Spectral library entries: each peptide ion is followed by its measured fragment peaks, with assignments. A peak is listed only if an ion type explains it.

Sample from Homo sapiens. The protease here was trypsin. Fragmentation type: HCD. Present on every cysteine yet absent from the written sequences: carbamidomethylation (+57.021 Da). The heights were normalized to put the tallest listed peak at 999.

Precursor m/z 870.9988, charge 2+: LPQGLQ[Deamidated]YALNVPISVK
	129.102 [108] y1-H2O+
	130.086 [66] y1-NH3+
	147.113 [160] y1+
	183.149 [109] a2+
	211.143 [321] b2+
	226.118 [294] internal PQ
	246.181 [76] y2+
	283.140 [85] internal PQG
	333.212 [397] y3+
	396.223 [306] b4+
	525.268 [88] internal PQGLQ[Deamidated]
	543.349 [999] y5+
	756.458 [163] y7+
	814.455 [405] y15++
	940.584 [309] y9+
	1099.566 [109] b10+
	1103.642 [425] y10+
	1232.685 [145] y11+
Match confidence: near certain, 99%

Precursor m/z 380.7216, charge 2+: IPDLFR
	120.081 [78] imm. F
	158.093 [25] y1-NH3+
	175.119 [156] y1+
	183.150 [47] a2+
	185.092 [81] internal PD-CO
	201.124 [20] internal DL-CO
	211.145 [22] b2+
	213.087 [160] internal PD
	229.119 [20] internal DL
	305.161 [54] y2-NH3+
	315.175 [21] y5-H2O++
	322.188 [99] y2+
	324.180 [999] y5++
	326.171 [61] b3+
	418.246 [23] y3-NH3+
	435.272 [592] y3+
	532.291 [16] y4-H2O+
	533.274 [31] y4-NH3+
	550.300 [870] y4+
	630.323 [45] y5-NH3+
	647.352 [996] y5+
Match confidence: near certain, 98%